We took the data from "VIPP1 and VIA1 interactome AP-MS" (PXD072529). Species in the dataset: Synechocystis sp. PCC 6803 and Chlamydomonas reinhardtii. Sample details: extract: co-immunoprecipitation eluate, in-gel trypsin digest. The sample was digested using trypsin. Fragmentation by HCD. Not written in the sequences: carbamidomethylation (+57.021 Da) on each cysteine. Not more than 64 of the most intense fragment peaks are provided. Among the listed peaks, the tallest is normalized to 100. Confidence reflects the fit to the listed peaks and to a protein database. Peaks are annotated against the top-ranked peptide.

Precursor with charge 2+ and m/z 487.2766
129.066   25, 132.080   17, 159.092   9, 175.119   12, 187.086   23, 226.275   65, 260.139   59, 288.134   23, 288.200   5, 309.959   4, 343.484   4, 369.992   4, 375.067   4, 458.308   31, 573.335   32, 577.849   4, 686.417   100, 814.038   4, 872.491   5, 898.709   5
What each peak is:
175.12  y1 +R
288.20  y2 +I
458.31  y4 +VA
573.34  y5 +D
686.42  y6 +L
872.49  y7 +W
288.13  b2 +TW
260.14  a2
159.09  imm. W
Matches:
#1 TWLDVAIR, 99%
Calculated monoisotopic mass: 972.5393 Da | Precursor mass error: -0.6 ppm | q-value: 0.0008 | Precursor neutral mass: 972.539 Da | Order not fixed by the main ion series: V5-A6